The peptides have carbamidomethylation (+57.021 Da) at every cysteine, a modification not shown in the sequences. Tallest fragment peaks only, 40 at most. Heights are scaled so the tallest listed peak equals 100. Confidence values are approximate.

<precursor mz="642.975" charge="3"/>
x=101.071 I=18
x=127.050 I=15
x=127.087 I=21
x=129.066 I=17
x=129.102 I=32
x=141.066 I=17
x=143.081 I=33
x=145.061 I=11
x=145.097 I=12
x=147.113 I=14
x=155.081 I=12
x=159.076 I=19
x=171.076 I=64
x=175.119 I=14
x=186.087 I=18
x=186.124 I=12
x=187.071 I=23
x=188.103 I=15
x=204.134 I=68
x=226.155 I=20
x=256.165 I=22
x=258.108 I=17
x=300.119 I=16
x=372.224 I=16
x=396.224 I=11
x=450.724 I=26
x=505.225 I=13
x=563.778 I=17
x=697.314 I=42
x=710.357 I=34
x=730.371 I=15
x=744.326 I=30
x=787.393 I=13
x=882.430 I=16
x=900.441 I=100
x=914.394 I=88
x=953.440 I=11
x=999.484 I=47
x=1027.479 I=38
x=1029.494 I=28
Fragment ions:
147.113	y1+
204.134	y2+
505.225	y5+
730.371	y7+
787.393	y8+
900.441	y9+
450.724	y9++
187.071	b2+
744.326	b8+
914.394	b10+
1027.479	b11+
129.102	y1-H2O+
186.124	y2-H2O+
882.430	y9-H2O+
159.076	a2+
999.484	a11+
101.071	int. AG-CO
127.050	int. GS-H2O
127.087	int. GP-CO
129.066	int. AG
143.081	int. P(ox)G-CO
145.061	int. GS
155.081	int. GP
171.076	int. P(ox)G
226.155	int. PK
258.108	int. GEA
396.224	int. P(ox)GPK
Candidate: GERGEAGSP(ox)GIP(ox)GPKGEDGK
Certainty: 40%
Alternative assignments: none found
Precursor neutral mass: 1925.903 Da

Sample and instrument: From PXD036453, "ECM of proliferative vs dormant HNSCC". Species listed for the study: Homo sapiens and Mus musculus. Conditions of this sample: strain: HEp3; material: tumor xenograft; health: head and neck squamous cell carcinoma; tumor state: proliferative; extract: decellularized ECM-enriched insoluble fraction. The digest was prepared with trypsin. MS/MS acquired on LTQ Orbitrap Velos.